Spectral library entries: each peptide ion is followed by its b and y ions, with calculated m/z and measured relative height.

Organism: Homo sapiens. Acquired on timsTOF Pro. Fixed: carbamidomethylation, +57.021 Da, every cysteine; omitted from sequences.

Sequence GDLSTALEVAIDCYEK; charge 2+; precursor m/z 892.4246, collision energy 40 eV
286.140 <52> (b3+)
373.172 <32> (b4+)
439.219 <61> (y3+)
474.219 <27> (b5+)
545.257 <77> (b6+)
599.249 <55> (y4+)
658.341 <47> (b7+)
714.276 <61> (y5+)
787.383 <40> (b8+)
827.360 <100> (y6+)
886.452 <40> (b9+)
898.398 <64> (y7+)
957.489 <8> (b10+)
997.466 <56> (y8+)
1070.573 <45> (b11+)
1126.509 <30> (y9+)
1185.600 <29> (b12+)
1239.593 <19> (y10+)
1310.630 <17> (y11+)
1411.677 <13> (y12+)

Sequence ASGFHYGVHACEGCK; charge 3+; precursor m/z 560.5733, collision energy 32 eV
307.143 <28> (y2+)
362.641 <41> (y6++)
364.165 <51> (y3+)
431.171 <32> (y7++)
478.722 <100> (b9++)
493.208 <74> (y4+)
500.225 <16> (b5+)
509.216 <46> (y9++)
514.241 <49> (b10++)
590.747 <48> (y10++)
653.238 <75> (y5+)
658.777 <80> (b12++)
659.277 <25> (y11++)
663.289 <57> (b6+)
687.288 <22> (b13++)
720.310 <28> (b7+)
724.275 <51> (y6+)
732.811 <45> (y12++)
761.322 <27> (y13++)
804.838 <25> (y14++)
819.378 <48> (b8+)
861.334 <57> (y7+)
1017.424 <7> (y9+)
1180.487 <7> (y10+)

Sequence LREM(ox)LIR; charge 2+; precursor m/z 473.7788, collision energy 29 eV
270.192 <51> (b2+)
288.203 <73> (y2+)
399.235 <29> (b3+)
401.287 <100> (y3+)
546.270 <76> (b4+)
548.323 <39> (y4+)
659.354 <66> (b5+)
677.365 <100> (y5+)
772.439 <33> (b6+)

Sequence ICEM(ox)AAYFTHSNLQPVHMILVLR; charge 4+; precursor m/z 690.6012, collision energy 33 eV
274.122 <56> (b2+)
387.271 <33> (y3+)
403.165 <49> (b3+)
441.273 <100> (y7++)
500.355 <39> (y4+)
539.334 <43> (y9++)
613.440 <41> (y5+)
621.237 <18> (b5+)
664.276 <11> (b11++)
716.927 <23> (y12++)
744.480 <58> (y6+)
760.443 <63> (y13++)
777.839 <43> (b13++)
828.972 <54> (y14++)
881.539 <41> (y7+)
980.607 <43> (y8+)
1034.562 <44> (y17++)
1070.080 <9> (y18++)
1077.660 <42> (y9+)
1103.454 <21> (b9+)

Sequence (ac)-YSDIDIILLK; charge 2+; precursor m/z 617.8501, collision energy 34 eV
260.197 <83> (y2+)
293.113 <54> (b2+)
373.281 <35> (y3+)
408.140 <83> (b3+)
486.365 <15> (y4+)
521.224 <27> (b4+)
599.449 <91> (y5+)
636.251 <100> (b5+)
714.476 <59> (y6+)
749.335 <47> (b6+)
827.560 <64> (y7+)
942.587 <62> (y8+)
1029.619 <51> (y9+)